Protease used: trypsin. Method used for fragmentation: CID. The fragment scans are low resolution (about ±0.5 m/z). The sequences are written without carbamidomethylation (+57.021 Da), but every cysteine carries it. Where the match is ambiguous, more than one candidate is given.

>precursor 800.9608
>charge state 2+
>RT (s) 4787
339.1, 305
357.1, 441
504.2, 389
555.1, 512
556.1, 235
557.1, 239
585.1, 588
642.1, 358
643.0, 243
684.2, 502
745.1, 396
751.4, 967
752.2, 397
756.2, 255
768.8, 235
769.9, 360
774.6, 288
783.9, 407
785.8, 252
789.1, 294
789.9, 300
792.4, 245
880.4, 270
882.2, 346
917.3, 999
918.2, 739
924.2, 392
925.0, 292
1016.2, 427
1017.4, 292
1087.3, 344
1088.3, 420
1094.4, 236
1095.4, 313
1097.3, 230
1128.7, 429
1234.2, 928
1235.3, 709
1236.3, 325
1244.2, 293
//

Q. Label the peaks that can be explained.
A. 357.1 y3 +PLK | 504.2 y4 +F | 745.1 y7 +VAA | 917.3 y9 +GD | 1016.2 y10 +V | 1087.3 y11 +A | 1234.2 y12 +F | 751.4 y15^2 +PGI | 585.1 b6 | 684.2 b7 +V | 1097.3 b12 | 1244.2 b13 +F | 557.1 a6 or y5-H2O | 918.2 y9 isotope | 1017.4 y10 isotope | 1235.3 y12 isotope

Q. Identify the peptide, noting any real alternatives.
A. VPGIFAVGDVAAFPLK, probability 0.99